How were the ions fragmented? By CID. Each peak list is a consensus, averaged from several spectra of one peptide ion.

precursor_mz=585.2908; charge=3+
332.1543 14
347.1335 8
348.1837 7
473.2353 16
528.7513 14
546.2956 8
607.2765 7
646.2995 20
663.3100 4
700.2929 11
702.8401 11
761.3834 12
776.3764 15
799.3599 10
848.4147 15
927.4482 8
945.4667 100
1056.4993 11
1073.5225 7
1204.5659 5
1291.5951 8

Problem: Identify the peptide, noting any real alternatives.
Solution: TTFISMQPSSQHYVK - 99%

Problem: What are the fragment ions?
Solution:
mz,ion
546.2956,y4
761.3834,y6 +SQ
848.4147,y7 +S
945.4667,y8 +P
473.2353,y8++
1073.5225,y9 +Q
1204.5659,y10 +M
1291.5951,y11 +S
646.2995,y11++
702.8401,y12++ +I
776.3764,y13++ +F
927.4482,y8-H2O
1056.4993,y9-NH3
528.7513,y9-NH3++
332.1543,b3-H2O
663.3100,b6-H2O
347.1335,internal SMQ
348.1837,internal FIS
700.2929,internal PSSQHY

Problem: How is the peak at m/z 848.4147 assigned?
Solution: m/z 848.4147 is assigned as y7, that is, the last 7 residues (SSQHYVK), charge 1+.

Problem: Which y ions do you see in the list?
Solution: y4, y6, y7, y8, y9, y10, y11, y12 and y13.